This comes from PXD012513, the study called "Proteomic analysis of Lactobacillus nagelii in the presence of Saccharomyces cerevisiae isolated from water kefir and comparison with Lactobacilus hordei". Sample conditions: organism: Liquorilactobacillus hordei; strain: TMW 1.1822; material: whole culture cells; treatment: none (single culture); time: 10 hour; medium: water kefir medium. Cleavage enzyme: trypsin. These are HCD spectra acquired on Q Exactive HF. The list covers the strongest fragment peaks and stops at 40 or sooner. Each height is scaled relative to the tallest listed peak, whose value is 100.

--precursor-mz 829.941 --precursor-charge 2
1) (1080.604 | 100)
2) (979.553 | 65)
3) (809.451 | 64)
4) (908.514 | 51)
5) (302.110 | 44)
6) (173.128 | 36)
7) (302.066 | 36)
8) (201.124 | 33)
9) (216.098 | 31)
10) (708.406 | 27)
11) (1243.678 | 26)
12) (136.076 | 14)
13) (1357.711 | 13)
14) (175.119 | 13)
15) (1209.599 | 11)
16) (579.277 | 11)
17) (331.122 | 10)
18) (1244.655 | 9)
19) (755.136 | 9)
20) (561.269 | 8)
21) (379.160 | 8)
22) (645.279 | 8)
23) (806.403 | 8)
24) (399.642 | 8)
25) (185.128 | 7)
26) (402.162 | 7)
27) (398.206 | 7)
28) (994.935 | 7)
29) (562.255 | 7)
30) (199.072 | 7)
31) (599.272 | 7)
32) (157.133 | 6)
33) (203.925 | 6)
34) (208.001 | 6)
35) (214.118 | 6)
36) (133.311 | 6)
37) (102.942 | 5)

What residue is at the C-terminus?
R = arginine.

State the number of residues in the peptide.
Number of residues: 15.

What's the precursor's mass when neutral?
1657.867 Da, calculated as (m/z − 1.00728) × 2.

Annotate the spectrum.
175.119 y(1) | 708.406 y(6) | 809.451 y(7) | 908.514 y(8) | 979.553 y(9) | 1080.604 y(10) | 1243.678 y(11) | 1357.711 y(12) | 201.124 b(2) | 579.277 b(5) | 398.206 b(4)-H2O | 561.269 b(5)-H2O | 562.255 b(5)-NH3 | 173.128 a(2) | 157.133 int IA-CO | 185.128 int IA | 216.098 int TN | 379.160 int TNY | 136.076 imm(Y)

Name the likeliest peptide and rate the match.
SLTNYTAVTSYVIAR
Confidence: 0.99
Could also be: n/a

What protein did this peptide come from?
Cell shape-determining protein MreC (BSQ49_04685, A0A3Q8CSM8, Liquorilactobacillus hordei), residues 115 to 129.

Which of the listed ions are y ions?
y1, y6, y7, y8, y9, y10, y11 and y12.

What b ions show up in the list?
b2 and b5.

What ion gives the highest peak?
m/z 1080.604, ion y(10), the last 10 residues (TAVTSYVIAR), charge 1+.